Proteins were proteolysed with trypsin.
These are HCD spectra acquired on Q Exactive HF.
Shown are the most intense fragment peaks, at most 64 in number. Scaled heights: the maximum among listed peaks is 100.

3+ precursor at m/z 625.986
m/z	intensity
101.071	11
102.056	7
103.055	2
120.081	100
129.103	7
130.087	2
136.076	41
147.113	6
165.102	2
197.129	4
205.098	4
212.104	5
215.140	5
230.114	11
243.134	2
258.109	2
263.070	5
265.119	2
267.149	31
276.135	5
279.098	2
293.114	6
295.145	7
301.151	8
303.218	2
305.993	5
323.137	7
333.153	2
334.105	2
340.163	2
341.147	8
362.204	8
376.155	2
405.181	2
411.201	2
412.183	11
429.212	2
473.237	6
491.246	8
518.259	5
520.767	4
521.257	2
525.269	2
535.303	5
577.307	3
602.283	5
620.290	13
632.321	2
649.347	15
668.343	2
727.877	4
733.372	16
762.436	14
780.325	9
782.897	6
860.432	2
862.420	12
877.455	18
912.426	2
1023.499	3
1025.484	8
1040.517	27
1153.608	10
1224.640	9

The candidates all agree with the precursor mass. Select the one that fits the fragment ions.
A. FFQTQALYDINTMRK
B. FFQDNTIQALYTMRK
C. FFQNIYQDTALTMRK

Which one? A, FFQTQALYDINTMRK.

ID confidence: 99%
What each peak is: [(101.07, "imm(Q)"), (120.08, "imm(F)"), (129.10, "y1-H2O"), (130.09, "y1-NH3"), (136.08, "imm(Y)"), (147.11, "y1"), (212.10, "int(QT-H2O)"), (230.11, "int(QT)"), (267.15, "a2"), (276.14, "int(FQ)"), (279.10, "int(YD)"), (295.15, "b2"), (301.15, "int(TQA)"), (303.22, "y2"), (429.21, "int(QTQA)"), (520.77, "y8++"), (535.30, "y4"), (577.31, "y9++"), (632.32, "y5-NH3"), (649.35, "y5"), (668.34, "y11-NH3++"), (762.44, "y6"), (782.90, "y13-NH3++"), (860.43, "y7-NH3"), (877.46, "y7"), (1023.50, "y8-NH3"), (1040.52, "y8"), (1153.61, "y9"), (1224.64, "y10")]
Probable co-eluting peptide: FGEALM[+15.9949]DAYELEESQK/3 at m/z 625.95, with b2 205.10, y3 362.20, b4 405.18, y4 491.25, b5 518.26, y5 620.29, y6 733.37, b7 780.33, y7 862.42, y8 1025.48